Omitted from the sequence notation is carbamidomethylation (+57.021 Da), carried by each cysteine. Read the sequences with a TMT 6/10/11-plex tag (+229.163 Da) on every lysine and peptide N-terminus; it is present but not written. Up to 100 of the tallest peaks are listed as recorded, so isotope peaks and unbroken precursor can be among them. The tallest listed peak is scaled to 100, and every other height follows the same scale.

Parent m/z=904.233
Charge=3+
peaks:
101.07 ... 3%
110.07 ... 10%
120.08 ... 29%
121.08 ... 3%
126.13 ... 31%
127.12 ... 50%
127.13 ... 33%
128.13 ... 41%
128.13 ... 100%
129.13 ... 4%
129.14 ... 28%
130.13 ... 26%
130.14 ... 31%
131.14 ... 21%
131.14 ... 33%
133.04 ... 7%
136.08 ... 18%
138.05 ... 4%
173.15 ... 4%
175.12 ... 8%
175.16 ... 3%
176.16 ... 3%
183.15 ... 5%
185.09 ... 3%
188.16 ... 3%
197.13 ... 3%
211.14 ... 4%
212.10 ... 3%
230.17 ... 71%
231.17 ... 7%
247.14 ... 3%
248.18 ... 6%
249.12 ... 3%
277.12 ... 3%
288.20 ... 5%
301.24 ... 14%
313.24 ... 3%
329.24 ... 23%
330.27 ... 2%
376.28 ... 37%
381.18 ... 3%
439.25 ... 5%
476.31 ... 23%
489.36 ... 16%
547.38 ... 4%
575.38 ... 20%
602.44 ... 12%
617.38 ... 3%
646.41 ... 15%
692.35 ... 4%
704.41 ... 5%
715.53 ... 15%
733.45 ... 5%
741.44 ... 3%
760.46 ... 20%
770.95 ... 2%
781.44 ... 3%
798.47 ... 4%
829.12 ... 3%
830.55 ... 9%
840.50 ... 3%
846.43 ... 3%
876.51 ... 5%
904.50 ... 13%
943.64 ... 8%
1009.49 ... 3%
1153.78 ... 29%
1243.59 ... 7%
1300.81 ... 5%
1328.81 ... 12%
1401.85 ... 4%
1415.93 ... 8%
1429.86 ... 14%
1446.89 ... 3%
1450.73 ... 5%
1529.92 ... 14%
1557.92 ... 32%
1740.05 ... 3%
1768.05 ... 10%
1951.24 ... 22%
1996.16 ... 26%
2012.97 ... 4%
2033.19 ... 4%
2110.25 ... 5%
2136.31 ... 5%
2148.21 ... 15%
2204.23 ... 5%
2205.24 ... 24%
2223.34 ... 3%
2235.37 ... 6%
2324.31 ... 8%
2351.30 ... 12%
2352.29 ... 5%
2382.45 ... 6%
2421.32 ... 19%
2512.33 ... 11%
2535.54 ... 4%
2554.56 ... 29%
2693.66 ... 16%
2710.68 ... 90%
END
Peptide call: VFVANPNKTQPILDILLK (0.99)
Modifications: only the fixed ones
Molecular formula: C119[13C]12H219N26[15N]3O31
Theoretical neutral mass: 2709.6765 Da
Cleavages seen: 14 of 17
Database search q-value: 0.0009
Species: Homo sapiens
Observed mass: 2709.677 Da
Residues whose order the peaks leave open: P6-K8, P11-I12
Marked peaks: immonium Q at 101.07, immonium F at 120.08, immonium F iso1 at 121.08, reporter ion at 126.13, reporter ion at 127.12, reporter ion at 127.13, reporter ion at 128.13, reporter ion at 128.13, reporter ion at 129.13, reporter ion at 129.14, reporter ion at 130.13, reporter ion at 130.14, reporter ion at 131.14, reporter ion at 131.14, internal PI-CO at 183.15, internal PI at 211.14, internal NP at 212.10, cleaved tag at 230.17, cleaved tag iso1 at 231.17, internal FV at 247.14, a1 at 301.24, b1 at 329.24, y1 at 376.28, internal PILD at 439.25, b2 at 476.31, y2 at 489.36, a3 at 547.38, b3 at 575.38, y3 at 602.44, b4 at 646.41, y4 at 715.53, b5 at 760.46, b10-NH3++ at 770.95, internal PNKTQ at 798.47, y5 at 830.55, y6 at 943.64, y8 at 1153.78, a8 at 1300.81, b8 at 1328.81, a9 at 1401.85, b9 at 1429.86, a10 at 1529.92, b10 at 1557.92, a12 at 1740.05, b12 at 1768.05, y13 at 1951.24, b14 at 1996.16, y15 at 2136.31, y16 at 2235.37, y17 at 2382.45, parent at 2710.68

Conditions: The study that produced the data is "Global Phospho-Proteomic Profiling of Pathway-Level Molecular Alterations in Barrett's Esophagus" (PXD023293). The analysed material came from Homo sapiens. Sample details: material: esophageal biopsy; multiplexed: Barrett's esophagus, paired adjacent normal and non-Barrett's control biopsies. Proteins were cut into peptides with trypsin. The instrument in this experiment was Q Exactive HF-X. Processing: isotope clusters collapsed and converted to charge 1; other peaks left as measured.